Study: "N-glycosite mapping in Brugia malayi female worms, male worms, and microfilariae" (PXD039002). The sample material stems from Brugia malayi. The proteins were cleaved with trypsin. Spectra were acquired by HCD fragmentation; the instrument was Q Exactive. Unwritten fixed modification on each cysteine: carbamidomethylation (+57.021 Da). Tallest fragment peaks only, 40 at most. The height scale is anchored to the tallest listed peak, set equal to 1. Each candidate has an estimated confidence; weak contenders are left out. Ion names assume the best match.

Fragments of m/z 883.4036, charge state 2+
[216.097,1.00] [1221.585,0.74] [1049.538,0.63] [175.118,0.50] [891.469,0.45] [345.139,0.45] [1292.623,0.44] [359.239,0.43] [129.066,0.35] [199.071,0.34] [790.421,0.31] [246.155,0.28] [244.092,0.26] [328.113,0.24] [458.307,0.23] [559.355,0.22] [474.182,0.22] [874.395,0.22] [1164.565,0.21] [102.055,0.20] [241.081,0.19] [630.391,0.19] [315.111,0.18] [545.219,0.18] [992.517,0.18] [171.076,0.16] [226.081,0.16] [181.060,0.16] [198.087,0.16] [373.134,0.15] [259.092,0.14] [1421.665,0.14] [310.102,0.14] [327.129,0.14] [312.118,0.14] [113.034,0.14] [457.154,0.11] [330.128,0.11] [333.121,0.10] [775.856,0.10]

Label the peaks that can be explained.
175.118 y1 +R, 246.155 y2 +A, 359.239 y3 +L, 458.307 y4 +V, 559.355 y5 +T, 630.391 y6 +A, 790.421 y7 +C, 891.469 y8 +T, 992.517 y9 +T, 1049.538 y10 +G, 1164.565 y11 +D, 1221.585 y12 +G, 1292.623 y13 +A, 1421.665 y14 +E, 775.856 y15²⁺ +E, 216.097 b2 +TN, 345.139 b3 +E, 474.182 b4 +E, 545.219 b5 +A, 198.087 b2-H2O, 199.071 b2-NH3, 327.129 b3-H2O, 328.113 b3-NH3, 457.154 b4-NH3, 874.395 prec-H2O²⁺, 129.066 internal AG, 226.081 internal NE-H2O, 241.081 internal EE-H2O, 244.092 internal NE, 259.092 internal EE, 312.118 internal EEA-H2O, 315.111 internal TCA-H2O, 330.128 internal EEA, 333.121 internal TCA, 373.134 internal NEE, 102.055 immonium E

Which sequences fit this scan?
* TNEEAGDGTTCATVLAR - near certain

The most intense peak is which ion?
The signal at m/z 216.097 is annotated b2: the first 2 residues (TN), charge 1+.